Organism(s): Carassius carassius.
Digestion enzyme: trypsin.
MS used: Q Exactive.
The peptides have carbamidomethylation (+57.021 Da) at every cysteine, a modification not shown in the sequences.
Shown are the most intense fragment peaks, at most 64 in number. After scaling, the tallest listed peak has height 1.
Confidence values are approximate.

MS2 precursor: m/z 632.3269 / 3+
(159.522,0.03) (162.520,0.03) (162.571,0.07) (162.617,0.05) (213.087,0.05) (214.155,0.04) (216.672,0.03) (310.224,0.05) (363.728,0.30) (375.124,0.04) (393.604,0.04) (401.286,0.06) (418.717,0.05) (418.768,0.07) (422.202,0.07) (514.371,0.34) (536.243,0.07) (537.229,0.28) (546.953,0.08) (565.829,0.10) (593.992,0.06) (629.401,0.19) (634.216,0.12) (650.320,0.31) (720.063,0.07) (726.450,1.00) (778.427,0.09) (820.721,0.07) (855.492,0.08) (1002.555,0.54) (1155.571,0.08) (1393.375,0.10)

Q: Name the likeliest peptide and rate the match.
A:
- QIS(+79.97)QDIKFEPDILLR (prob. 99%)

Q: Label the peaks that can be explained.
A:
m/z 401.286: y(3)
m/z 514.371: y(4)
m/z 629.401: y(5)
m/z 726.450: y(6)
m/z 363.728: y(6)++
m/z 855.492: y(7)
m/z 1002.555: y(8)
m/z 565.829: y(9)++
m/z 778.427: y(13)-H3PO4++
m/z 634.216: b(5)-H2O
m/z 214.155: a(2)
m/z 213.087: int(PD)

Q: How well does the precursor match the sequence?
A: m/z (calc) = 632.3273; error = -0.7 ppm.

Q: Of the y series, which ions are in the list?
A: y3, y4, y5, y6, y7, y8 and y9.

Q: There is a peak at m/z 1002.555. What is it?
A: mz=1002.555; ion=y(8); description=the last 8 residues (FEPDILLR), charge 1+